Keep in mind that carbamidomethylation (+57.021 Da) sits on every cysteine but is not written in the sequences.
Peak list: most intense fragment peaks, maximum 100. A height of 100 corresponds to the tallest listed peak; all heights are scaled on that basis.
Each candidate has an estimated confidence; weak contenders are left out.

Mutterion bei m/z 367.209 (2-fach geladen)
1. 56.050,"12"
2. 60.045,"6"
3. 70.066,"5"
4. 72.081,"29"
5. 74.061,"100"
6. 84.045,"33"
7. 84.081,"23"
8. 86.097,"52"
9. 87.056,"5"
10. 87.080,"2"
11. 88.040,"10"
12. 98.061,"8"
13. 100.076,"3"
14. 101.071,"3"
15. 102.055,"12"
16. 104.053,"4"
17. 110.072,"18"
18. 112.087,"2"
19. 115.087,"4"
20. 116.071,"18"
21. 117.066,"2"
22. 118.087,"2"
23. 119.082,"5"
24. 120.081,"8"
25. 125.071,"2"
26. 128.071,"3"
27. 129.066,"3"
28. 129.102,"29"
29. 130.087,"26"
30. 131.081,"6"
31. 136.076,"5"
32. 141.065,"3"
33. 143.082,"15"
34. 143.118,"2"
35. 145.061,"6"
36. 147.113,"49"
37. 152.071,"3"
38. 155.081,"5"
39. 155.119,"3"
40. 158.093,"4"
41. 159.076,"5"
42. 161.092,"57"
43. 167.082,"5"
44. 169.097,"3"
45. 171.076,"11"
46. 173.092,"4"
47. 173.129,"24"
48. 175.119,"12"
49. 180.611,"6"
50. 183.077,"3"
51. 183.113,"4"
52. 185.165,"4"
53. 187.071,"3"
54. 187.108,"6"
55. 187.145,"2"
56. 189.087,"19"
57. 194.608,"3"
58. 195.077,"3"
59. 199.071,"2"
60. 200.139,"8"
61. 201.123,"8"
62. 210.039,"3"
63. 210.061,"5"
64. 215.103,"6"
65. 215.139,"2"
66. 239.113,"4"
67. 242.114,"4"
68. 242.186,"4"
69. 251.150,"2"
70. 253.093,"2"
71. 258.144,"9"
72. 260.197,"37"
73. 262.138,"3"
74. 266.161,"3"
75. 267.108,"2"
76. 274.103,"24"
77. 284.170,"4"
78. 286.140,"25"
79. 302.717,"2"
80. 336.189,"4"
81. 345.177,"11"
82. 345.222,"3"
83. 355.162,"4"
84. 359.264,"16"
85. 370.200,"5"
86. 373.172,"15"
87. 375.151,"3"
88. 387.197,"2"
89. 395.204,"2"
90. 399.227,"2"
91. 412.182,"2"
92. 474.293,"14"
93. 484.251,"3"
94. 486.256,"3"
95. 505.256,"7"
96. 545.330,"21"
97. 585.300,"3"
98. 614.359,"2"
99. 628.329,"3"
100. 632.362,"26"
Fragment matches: 60.045 is Imm-S; 72.081 is Imm-V; 74.061 is a1; 84.081 is Imm-K-NH3; 86.097 is Imm-L/I; 88.040 is Imm-D; 129.102 is y1-H2O; 130.087 is y1-NH3; 131.081 is internal-SA-CO; 141.065 is internal-SA-H2O; 147.113 is y1; 159.076 is internal-SA; 161.092 is a2; 171.076 is b2-H2O; 187.071 is internal-AD; 187.108 is internal-DV-CO; 189.087 is b2; 215.103 is internal-DV; 242.114 is b3-H2O; 242.186 is y2-H2O; 260.197 is y2; 274.103 is internal-SAD; 286.140 is internal-ADV; 359.264 is y3; 373.172 is internal-SADV; 375.151 is b4; 399.227 is internal-ADVL; 474.293 is y4; 545.330 is y5; 632.362 is y6
Rank 1: TSADVLK [99%]
Modifications: none | Molecular formula: C31H56N8O12 | Theoretical neutral mass: 732.4018 Da | Matched intensity: 62% | Bonds covered: 6 of 6 | Protein: Probable pyruvate dehydrogenase E1 component subunit alpha, mitochondrial (pdha-1, P52899) | Protein's organism: Caenorhabditis elegans | Precursor neutral mass: 732.403 Da

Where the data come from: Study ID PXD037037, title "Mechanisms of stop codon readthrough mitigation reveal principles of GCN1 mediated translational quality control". Species in the dataset: Caenorhabditis elegans and Homo sapiens. The proteins underwent trypsin digestion. Data were collected with HCD fragmentation on Q Exactive HF.